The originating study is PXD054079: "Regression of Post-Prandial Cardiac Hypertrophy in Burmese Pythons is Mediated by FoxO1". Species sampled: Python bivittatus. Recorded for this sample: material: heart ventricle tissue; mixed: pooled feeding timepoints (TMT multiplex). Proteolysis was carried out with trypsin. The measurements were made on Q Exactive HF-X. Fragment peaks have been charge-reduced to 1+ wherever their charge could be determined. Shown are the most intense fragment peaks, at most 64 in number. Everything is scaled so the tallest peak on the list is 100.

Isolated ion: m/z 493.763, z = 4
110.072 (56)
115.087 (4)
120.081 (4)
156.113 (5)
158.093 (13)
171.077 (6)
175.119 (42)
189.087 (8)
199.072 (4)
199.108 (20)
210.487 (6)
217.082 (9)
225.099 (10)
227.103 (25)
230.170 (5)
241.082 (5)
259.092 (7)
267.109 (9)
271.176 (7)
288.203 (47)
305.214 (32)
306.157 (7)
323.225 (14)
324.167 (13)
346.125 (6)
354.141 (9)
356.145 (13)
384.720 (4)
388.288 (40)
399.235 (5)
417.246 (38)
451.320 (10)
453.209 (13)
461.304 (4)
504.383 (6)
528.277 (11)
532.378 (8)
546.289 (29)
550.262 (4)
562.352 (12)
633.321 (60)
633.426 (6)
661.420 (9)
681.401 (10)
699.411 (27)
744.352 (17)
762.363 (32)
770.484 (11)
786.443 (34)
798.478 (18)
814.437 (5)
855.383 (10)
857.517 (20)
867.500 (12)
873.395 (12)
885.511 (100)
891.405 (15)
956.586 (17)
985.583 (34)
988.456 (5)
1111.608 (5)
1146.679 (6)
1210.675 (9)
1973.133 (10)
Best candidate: VSHEK(tmtpro)VPEESEELR
Confidence: 0.99
Chemical formula: C78[13C]7H139N21[15N]2O30 | Theoretical neutral mass: 1971.0234 Da | Share of listed intensity explained: 80% | Bond coverage: 11 of 13 | Protein match: Titin (TTN, A0A9F5I8Y1) | Species: Python bivittatus | Neutral mass: 1971.023 Da
Assigned peaks: Imm-H 110.07, y1-NH3+ 158.09, y1+ 175.12, ES-CO internal 189.09, ES-H2O internal 199.07, PE-CO internal 199.11, ES internal 217.08, SH internal 225.10, PE internal 227.10, EE-H2O internal 241.08, EE internal 259.09, HE internal 267.11, y2-NH3+ 271.18, y2+ 288.20, whole tag 305.21, b3-H2O+ 306.16, b3+ 324.17, EES internal 346.13, SHE internal 354.14, PEE internal 356.15, y3-H2O+ 399.24, y3+ 417.25, b4+ 453.21, K(tmtpro)V-CO internal 504.38, y4-H2O+ 528.28, K(tmtpro)V internal 532.38, y4+ 546.29, EK(tmtpro) internal 562.35, y5+ 633.32, EK(tmtpro)V internal 661.42, HEK(tmtpro)-H2O internal 681.40, HEK(tmtpro) internal 699.41, y6-H2O+ 744.35, y6+ 762.36, SHEK(tmtpro) internal 786.44, HEK(tmtpro)V internal 798.48, a5+ 857.52, b5-H2O+ 867.50, y7-H2O+ 873.40, b5+ 885.51, y7+ 891.41, y8+ 988.46, b8+ 1210.68